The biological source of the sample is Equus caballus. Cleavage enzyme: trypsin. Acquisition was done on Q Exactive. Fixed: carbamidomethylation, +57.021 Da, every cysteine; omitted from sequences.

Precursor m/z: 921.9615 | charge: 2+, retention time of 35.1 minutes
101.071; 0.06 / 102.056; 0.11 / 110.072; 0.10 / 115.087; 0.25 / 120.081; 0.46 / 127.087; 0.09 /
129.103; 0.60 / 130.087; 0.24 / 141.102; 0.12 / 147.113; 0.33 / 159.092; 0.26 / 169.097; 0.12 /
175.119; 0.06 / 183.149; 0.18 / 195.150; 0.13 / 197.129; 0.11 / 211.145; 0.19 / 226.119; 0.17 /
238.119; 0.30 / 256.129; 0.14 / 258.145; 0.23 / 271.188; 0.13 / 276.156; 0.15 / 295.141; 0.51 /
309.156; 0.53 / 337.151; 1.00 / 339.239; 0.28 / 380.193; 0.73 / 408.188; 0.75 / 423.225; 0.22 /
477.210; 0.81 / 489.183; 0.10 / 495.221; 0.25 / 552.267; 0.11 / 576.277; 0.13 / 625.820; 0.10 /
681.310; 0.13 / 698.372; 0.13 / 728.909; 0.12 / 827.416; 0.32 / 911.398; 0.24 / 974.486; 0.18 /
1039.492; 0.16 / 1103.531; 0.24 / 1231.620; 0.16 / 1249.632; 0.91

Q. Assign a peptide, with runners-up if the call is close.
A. [-17.0265]-QAGPASVPLKTEEEFEK
Confidence: 0.99

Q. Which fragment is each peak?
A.
101.071  Q immonium
102.056  E immonium
120.081  F immonium
129.103  y_1-H2O
130.087  y_1-NH3
141.102  PA-CO internal
147.113  y_1
169.097  PA internal
183.149  PL-CO internal
197.129  VP internal
211.145  PL internal
226.119  AGP internal
238.119  PAS-H2O internal
256.129  PAS internal
258.145  y_2-H2O
276.156  y_2
309.156  a_4
337.151  b_4
339.239  PLK internal
380.193  a_5
408.188  b_5
423.225  y_3
477.210  b_6-H2O
489.183  TEEE internal
495.221  b_6
552.267  y_4
576.277  b_7-H2O
681.310  y_5
698.372  PLKTEE internal
911.398  y_7
1039.492  y_8
1231.620  y_10-H2O
1249.632  y_10

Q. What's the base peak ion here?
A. mz=337.151; ion=b_4; description=the first 4 residues (QAGP), charge 1+

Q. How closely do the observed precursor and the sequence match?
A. theoretical_mz=921.9596; error=+2.0 ppm.

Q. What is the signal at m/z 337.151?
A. m/z: 337.151 | Ion: b_4 | Description: the first 4 residues (QAGP), charge 1+